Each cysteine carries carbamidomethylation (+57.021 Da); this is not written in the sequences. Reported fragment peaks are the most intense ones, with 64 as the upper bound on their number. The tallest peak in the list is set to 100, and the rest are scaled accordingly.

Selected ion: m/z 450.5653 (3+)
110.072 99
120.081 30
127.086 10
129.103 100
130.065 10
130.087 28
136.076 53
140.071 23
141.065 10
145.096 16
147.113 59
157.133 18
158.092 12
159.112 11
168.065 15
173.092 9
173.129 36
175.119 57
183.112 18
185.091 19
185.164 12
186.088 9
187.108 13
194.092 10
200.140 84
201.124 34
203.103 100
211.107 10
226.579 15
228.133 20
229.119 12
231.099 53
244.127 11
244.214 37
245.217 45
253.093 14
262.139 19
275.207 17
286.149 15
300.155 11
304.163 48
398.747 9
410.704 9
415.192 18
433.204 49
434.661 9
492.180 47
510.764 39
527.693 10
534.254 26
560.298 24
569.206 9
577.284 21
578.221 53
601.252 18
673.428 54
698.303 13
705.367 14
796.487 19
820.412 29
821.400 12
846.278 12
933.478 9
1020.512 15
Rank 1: TEVSIDKSEVDK
Probability: 0.99
Monoisotopic mass: 1348.6722 Da
Error: +1.4 ppm
Bond coverage: 8 of 11
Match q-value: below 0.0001
Observed mass: 1348.674 Da
Stretches of unproven order: T1-E2, S8-V10
Ion assignments:
* 129.103 = y1-H2O
* 130.087 = y1-NH3
* 147.113 = y1
* 203.103 = a2
* 231.099 = b2
* 244.127 = y2-H2O
* 262.139 = y2
* 410.704 = y7++
* 510.764 = y9++
* 560.298 = y10++
* 577.284 = y5
* 705.367 = y6
* 820.412 = y7
* 933.478 = y8
* 1020.512 = y9

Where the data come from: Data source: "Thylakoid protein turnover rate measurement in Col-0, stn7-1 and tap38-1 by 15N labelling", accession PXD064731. The sample was sourced from Arabidopsis thaliana. Sample details: strain: Col-0; genotype: wild type; treatment: 15N metabolic labelling. The proteins had been digested by trypsin. Which instrument and fragmentation? Orbitrap Exploris 240 and HCD.